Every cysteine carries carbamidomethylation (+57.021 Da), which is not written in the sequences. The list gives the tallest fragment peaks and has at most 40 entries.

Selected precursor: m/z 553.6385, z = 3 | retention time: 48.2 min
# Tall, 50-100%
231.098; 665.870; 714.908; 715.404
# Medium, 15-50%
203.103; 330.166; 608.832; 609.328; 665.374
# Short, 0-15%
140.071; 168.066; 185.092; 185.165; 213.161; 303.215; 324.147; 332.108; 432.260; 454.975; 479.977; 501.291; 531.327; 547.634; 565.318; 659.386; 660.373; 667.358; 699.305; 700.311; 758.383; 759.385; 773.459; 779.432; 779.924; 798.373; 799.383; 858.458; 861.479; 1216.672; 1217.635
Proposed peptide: TEVLSEDLLQVEKR (99%)
Monoisotopic mass: 1657.8887 Da | Mass error: +3.0 ppm | Intensity explained: 83% | From protein: Rho GTPase-activating protein 44 (ARHGAP44, Q17R89) | Residues: 22-35 | Species: Homo sapiens
Identified fragments: 185.165 int. VL-CO, 203.103 a2, 213.161 int. VL, 231.098 b2, 303.215 y2, 330.166 b3, 332.108 int. SED, 432.260 y3, 531.327 y4, 547.634 precursor-H2O+++, 565.318 y9++, 608.832 y10++, 609.328 y10++ isotope, 659.386 y5, 665.374 y11++, 665.870 y11++ isotope, 714.908 y12++, 715.404 y12++ isotope, 779.432 y13++

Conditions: The sample was taken from Homo sapiens. The sample was digested using trypsin. The technique used to fragment the peptides was HCD.